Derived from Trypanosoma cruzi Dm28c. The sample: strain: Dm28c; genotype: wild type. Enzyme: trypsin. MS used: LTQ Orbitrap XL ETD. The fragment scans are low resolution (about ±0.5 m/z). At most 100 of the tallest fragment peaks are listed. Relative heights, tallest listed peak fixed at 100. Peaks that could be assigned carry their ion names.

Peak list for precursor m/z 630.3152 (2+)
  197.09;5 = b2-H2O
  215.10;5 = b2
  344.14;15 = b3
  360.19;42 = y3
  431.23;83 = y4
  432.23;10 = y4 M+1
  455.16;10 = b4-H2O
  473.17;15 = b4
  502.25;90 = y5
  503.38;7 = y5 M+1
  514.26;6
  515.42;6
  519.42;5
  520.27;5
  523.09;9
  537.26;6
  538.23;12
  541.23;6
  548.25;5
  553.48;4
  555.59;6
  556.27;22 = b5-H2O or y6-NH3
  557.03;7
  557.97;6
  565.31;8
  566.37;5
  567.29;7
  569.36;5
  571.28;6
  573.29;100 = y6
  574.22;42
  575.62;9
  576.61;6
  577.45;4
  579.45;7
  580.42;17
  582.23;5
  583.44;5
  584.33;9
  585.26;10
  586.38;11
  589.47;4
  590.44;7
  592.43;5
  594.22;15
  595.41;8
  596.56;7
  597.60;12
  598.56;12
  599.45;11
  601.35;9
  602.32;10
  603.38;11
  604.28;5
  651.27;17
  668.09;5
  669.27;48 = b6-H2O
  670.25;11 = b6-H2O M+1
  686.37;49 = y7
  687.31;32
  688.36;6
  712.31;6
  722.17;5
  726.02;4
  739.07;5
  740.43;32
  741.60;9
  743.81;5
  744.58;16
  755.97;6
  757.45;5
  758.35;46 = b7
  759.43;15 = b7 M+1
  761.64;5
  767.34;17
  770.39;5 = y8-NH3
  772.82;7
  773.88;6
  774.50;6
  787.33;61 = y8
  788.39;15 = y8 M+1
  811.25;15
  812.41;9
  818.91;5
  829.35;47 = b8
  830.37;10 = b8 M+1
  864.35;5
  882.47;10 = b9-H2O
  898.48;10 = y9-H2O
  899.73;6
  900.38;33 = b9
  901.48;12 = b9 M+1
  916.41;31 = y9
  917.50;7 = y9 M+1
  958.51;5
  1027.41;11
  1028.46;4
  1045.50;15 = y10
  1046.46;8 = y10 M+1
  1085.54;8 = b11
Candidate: [+42.0106]-TAEETLAAAGQR
Reliability: high, 85%
Formula: C51H86N16O21
Explained intensity: 58%
Measured neutral mass: 1258.616 Da
Order not shown by the fragments: T1-A2, G10-Q11